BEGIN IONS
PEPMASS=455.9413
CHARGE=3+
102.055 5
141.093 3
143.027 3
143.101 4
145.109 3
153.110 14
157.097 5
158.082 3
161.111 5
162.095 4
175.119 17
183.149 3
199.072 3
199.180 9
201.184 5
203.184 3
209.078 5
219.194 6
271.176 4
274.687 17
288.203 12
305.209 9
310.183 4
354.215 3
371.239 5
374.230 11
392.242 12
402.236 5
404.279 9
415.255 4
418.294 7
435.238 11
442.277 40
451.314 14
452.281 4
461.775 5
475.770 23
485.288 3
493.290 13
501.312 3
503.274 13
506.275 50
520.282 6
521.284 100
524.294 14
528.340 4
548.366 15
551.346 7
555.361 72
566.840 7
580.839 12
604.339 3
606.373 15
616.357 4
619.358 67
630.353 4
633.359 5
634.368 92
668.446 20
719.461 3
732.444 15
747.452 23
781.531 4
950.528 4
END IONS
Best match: (itraq8)-SQ(deam)LILAM(ox)LR, near certain, 99%
Protein match: Acetyl-coa carboxylase (ACC1, B7G7S4)
Position in protein: 911-919
Order not fixed by the main ion series: none
Fragment ions:
175.119: y1
271.176: y2-NH3
288.203: y2
310.183: y5(2+)
371.239: y3-CH4SO
392.242: b1
435.238: y3
442.277: y4-CH4SO
493.290: a2
503.274: b2-H2O
506.275: y4
521.284: b2
555.361: y5-CH4SO
606.373: a3
616.357: b3-H2O
619.358: y5
634.368: b3
668.446: y6-CH4SO
719.461: a4
732.444: y6
747.452: b4
781.531: y7-CH4SO

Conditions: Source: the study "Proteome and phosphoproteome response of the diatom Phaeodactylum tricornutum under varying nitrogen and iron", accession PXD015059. Species sampled: Phaeodactylum tricornutum. Sample conditions: material: cells. The digest was prepared with trypsin. Data acquired on LTQ Orbitrap Velos.